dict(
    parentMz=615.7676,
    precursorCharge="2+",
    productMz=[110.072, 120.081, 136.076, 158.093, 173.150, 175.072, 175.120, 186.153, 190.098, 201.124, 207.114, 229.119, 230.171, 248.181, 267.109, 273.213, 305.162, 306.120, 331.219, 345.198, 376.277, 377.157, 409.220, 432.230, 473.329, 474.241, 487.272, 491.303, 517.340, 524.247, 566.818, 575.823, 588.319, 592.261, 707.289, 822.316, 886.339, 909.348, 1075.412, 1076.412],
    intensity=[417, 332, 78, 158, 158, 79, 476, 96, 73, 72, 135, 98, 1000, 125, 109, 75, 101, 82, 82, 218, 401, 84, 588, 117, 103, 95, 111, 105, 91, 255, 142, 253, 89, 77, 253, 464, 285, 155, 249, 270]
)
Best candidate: (tmt)-DSC(cam)N(deam)DSFR
Confidence: 99%
Calculated mass: 1229.5186 Da; Matched intensity: 55%; Cleavages seen: 7 of 7; Species: Mus musculus; Neutral mass: 1229.521 Da; Residues whose order the peaks leave open: none
Assigned peaks: imm(F) 120.081 | y(1)-NH3 158.093 | y(1) 175.120 | tag ion 230.171 | y(2)-NH3 305.162 | b(1) 345.198 | y(3) 409.220 | b(2) 432.230 | y(4) 524.247 | b(3) 592.261 | b(4) 707.289 | b(5) 822.316 | y(7) 886.339 | b(6) 909.348

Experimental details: Sample source (organism): Mus musculus. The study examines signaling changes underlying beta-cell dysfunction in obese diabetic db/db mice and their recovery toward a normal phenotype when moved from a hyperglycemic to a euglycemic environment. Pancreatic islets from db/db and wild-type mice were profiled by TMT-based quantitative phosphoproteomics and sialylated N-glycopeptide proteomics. Experimental condition: strain: C57BL/6J; material: pancreatic islets.